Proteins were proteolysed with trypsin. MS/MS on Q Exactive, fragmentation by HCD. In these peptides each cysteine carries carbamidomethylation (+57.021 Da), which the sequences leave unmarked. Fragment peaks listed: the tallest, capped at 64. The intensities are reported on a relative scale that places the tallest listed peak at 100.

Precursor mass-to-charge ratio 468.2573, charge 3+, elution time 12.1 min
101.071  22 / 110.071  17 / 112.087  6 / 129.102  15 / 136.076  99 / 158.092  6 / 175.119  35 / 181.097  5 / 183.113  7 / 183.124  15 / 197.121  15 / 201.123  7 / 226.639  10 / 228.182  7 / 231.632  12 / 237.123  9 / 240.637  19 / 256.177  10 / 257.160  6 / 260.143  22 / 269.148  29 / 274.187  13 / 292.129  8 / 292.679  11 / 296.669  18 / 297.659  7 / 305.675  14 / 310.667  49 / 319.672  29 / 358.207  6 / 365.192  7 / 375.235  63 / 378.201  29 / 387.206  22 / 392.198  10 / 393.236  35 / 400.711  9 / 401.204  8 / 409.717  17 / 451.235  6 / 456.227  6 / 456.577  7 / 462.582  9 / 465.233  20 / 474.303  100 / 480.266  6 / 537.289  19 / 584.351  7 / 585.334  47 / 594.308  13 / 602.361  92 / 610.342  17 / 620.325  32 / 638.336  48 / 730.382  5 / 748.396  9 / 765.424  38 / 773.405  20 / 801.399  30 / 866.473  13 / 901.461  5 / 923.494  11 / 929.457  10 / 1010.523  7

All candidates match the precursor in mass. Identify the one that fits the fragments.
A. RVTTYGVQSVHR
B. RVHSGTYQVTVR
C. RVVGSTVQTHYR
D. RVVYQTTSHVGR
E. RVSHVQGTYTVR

B. Looking at matched b and y ions, we get 2 for A, 22 for B, 2 for C, 2 for D and 7 for E.

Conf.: 0.99
Fragment ions: 474.303 (y4), 136.076 (immonium Y), 602.361 (y5), 375.235 (y3), 310.667 (b6-H2O++), 638.336 (b6), 585.334 (y5-NH3), 765.424 (y6), 393.236 (b3), 175.119 (y1), 620.325 (b6-H2O), 801.399 (b7), 319.672 (b6++), 269.148 (b5++), 101.071 (immonium Q), 260.143 (b5-H2O++), 465.233 (b8++), 773.405 (a7), 240.637 (b4++), 537.289 (b5), 110.071 (immonium H), 610.342 (a6), 197.121 (b3++), 274.187 (y2), 866.473 (y7), 231.632 (b4-H2O++), 923.494 (y8), 292.679 (y5-H2O++), 256.177 (b2), 392.198 (b7-H2O++), 929.457 (b8), 462.582 (prec-NH3+++), 748.396 (y6-NH3), 401.204 (b7++), 292.129 (YQ internal), 1010.523 (y9), 584.351 (y5-H2O), 183.113 (VT-H2O internal), 228.182 (a2), 201.123 (VT internal), 158.092 (y1-NH3), 456.227 (b8-H2O++), 358.207 (y3-NH3), 112.087 (immonium R-NH3), 257.160 (y2-NH3), 480.266 (b4), 901.461 (a8)